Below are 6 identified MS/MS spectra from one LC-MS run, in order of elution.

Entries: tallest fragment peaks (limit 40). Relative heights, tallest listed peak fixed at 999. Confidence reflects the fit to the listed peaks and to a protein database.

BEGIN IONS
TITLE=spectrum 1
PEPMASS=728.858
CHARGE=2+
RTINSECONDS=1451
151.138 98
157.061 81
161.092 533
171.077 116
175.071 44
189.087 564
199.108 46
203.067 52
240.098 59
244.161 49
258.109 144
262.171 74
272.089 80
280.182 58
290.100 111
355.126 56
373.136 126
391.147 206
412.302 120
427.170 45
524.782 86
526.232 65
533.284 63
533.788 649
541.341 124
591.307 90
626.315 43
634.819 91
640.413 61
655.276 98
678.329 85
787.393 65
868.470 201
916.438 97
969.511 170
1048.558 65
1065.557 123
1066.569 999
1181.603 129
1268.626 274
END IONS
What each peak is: y1 +K[+4.0251] 151.138 | y2 +E 280.182 | y3 +K[+4.0251] 412.302 | y4 +E 541.341 | y5 +V 640.413 | y6 +C[+125.0477] 868.470 | y7 +T 969.511 | y8 +P 1066.569 | y8++ 533.788 | y9 +D 1181.603 | y9++ 591.307 | y10 +S 1268.626 | y10++ 634.819 | y11++ +S 678.329 | b2 +TS 189.087 | b4 +SD 391.147 | y2-H2O 262.171 | y8-H2O 1048.558 | y8-H2O++ 524.782 | b2-H2O 171.077 | b3-H2O 258.109 | b4-H2O 373.136 | a2 161.092 | SS-H2O internal 157.061 | SS internal 175.071 | PT internal 199.108 | SD internal 203.067 | SSD-H2O internal 272.089 | SSD internal 290.100 | PTC[+125.0477]V internal 526.232 | PTC[+125.0477]VE internal 655.276 | PTC[+125.0477]VEK[+4.0251] internal 787.393
Suggested sequence: TSSDPTC[+125.0477]VEK[+4.0251]EK[+4.0251]
Estimated confidence: good
Neutral mass: 1455.701 Da

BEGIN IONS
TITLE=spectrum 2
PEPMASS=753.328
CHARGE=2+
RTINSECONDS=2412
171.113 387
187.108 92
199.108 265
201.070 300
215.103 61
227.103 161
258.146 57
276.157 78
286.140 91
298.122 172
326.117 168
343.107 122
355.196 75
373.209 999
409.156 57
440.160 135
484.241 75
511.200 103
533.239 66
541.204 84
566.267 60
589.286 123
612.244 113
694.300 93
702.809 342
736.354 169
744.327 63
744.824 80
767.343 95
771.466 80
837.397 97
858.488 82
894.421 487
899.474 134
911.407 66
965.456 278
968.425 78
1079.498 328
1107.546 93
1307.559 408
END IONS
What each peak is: y2 +EK 276.157 | y3 +P 373.209 | y5 +SQ[+0.9840] 589.286 | y6 +F 736.354 | y7 +T 837.397 | y8 +G 894.421 | y9 +A 965.456 | y10 +N 1079.498 | y11 +C[+125.0477] 1307.559 | y12++ +P 702.809 | b2 +TP 199.108 | b4 +C[+125.0477]N 541.204 | b5 +A 612.244 | y2-H2O 258.146 | y3-H2O 355.196 | y4-H2O 484.241 | y12-NH3++ 694.300 | b3-H2O 409.156 | a2 171.113 | parent-H2O++ 744.327 | parent-NH3++ 744.824 | Q[+0.9840]P internal 227.103 | PC[+125.0477]-CO internal 298.122 | PC[+125.0477] internal 326.117 | C[+125.0477]N internal 343.107 | PC[+125.0477]N internal 440.160 | PC[+125.0477]NA internal 511.200
Suggested sequence: TPC[+125.0477]NAGTFSQ[+0.9840]PEK
Estimated confidence: good
Neutral mass: 1504.641 Da

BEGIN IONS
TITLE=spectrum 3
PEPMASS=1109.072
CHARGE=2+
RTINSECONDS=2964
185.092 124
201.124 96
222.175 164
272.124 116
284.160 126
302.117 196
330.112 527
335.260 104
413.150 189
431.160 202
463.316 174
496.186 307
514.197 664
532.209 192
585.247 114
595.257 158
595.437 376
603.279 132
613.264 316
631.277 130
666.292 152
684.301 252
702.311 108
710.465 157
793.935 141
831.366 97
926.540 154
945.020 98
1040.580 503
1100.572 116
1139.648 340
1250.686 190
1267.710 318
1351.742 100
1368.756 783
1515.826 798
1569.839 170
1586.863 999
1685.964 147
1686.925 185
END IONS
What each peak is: y2 +AK[+4.0251] 222.175 | y3 +L 335.260 | y5 +GA 463.316 | y6 +K[+4.0251] 595.437 | y7 +D 710.465 | y9 +SE 926.540 | y10 +N 1040.580 | y11 +V 1139.648 | y12 +Q 1267.710 | y13 +T 1368.756 | y14 +F 1515.826 | y15 +A 1586.863 | y15++ 793.935 | b2 +TC[+125.0477] 330.112 | b3 +T 431.160 | b4 +T 532.209 | b5 +V 631.277 | b6 +A 702.311 | y12-NH3 1250.686 | y13-NH3 1351.742 | y15-NH3 1569.839 | b3-H2O 413.150 | b4-H2O 514.197 | b5-H2O 613.264 | b6-H2O 684.301 | b7-H2O 831.366 | a2 302.117 | a5 603.279 | TV internal 201.124
Suggested sequence: TC[+125.0477]TTVAFTQVNSEDK[+4.0251]GALAK[+4.0251]
Estimated confidence: good
Neutral mass: 2216.129 Da

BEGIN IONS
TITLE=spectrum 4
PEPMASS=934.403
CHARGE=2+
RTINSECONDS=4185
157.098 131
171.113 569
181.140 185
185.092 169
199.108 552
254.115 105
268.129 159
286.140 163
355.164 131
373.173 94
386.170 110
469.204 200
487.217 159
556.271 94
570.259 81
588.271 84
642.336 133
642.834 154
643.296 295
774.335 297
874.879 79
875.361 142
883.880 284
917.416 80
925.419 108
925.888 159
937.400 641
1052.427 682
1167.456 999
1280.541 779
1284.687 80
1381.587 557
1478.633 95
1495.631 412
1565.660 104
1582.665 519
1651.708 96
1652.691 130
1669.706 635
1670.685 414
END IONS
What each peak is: y1 +R[+6.0201] 181.140 | y3 +C[+125.0477]F 556.271 | y4 +S 643.296 | y5 +M 774.335 | y6 +Y 937.400 | y7 +D 1052.427 | y8 +D 1167.456 | y9 +L 1280.541 | y10 +T 1381.587 | y11 +N 1495.631 | y12 +S 1582.665 | y13 +S 1669.706 | y14++ +P 883.880 | b2 +TP 199.108 | b3 +S 286.140 | b4 +S 373.173 | b5 +N 487.217 | b6 +T 588.271 | y14-H2O++ 874.879 | y14-NH3++ 875.361 | b3-H2O 268.129 | b4-H2O 355.164 | b5-H2O 469.204 | b6-H2O 570.259 | a2 171.113 | parent-NH3++ 925.888 | PS-CO internal 157.098 | PS internal 185.092 | PSSN internal 386.170
Suggested sequence: TPSSNTLDDYMSC[+125.0477]FR[+6.0201]
Estimated confidence: good
Neutral mass: 1866.791 Da

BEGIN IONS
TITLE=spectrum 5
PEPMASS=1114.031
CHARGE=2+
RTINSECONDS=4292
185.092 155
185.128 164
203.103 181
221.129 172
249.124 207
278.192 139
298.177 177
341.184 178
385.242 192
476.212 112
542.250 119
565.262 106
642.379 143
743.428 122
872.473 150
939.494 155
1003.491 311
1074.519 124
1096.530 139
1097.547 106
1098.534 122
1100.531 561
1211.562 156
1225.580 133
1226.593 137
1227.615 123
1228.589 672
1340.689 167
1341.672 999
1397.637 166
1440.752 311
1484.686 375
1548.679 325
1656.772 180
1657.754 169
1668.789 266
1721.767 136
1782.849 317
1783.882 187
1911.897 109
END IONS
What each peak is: y1 +R[+10.0083] 185.128 | y3 +TV 385.242 | y6 +TGV 642.379 | y7 +T 743.428 | y8 +E 872.473 | y9 +C[+125.0477] 1100.531 | y10 +Q 1228.589 | y11 +L 1341.672 | y12 +V 1440.752 | y13 +C[+125.0477] 1668.789 | y14 +N 1782.849 | y15 +E 1911.897 | b2 +TT 203.103 | y10-NH3 1211.562 | b2-H2O 185.092 | b3-H2O 298.177 | b5-NH3 542.250
Suggested sequence: TTLENC[+125.0477]VLQC[+125.0477]ETTGVTVR[+10.0083]
Estimated confidence: good
Neutral mass: 2226.047 Da

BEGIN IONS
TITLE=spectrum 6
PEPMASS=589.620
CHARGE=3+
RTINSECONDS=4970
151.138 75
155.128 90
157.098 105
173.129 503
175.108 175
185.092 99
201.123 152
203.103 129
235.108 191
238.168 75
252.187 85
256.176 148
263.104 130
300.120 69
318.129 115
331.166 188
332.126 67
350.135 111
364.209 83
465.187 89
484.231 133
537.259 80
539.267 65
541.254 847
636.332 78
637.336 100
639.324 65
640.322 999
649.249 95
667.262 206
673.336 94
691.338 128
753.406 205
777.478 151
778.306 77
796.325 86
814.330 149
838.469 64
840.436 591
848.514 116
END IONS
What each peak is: y1 +K[+8.0142] 155.128 | y2 +T 256.176 | y3 +C[+125.0477] 484.231 | y4 +G 541.254 | y5 +V 640.322 | y6 +I 753.406 | y7 +S 840.436 | b2 +TT 203.103 | b3 +D 318.129 | b6 +FSD 667.262 | b7 +F 814.330 | y2-H2O 238.168 | b2-H2O 185.092 | b3-H2O 300.120 | b6-H2O 649.249 | b7-H2O 796.325 | a2 175.108 | VG internal 157.098 | LS-CO internal 173.129 | LS internal 201.123 | FS internal 235.108 | DF internal 263.104 | DFS-H2O internal 332.126 | DFS internal 350.135
Suggested sequence: TTDFSDFLSIVGC[+125.0477]TK[+8.0142]
Estimated confidence: good
Neutral mass: 1765.838 Da

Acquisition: The sample derives from Homo sapiens. Experimental condition: strain: HAP1; material: cells; dose: 5 µM; time: 4 hours; extract: diGly (ubiquitin remnant) peptide enrichment. Digestion was done with trypsin. Precursors were fragmented using HCD; instrument: Q Exactive Plus.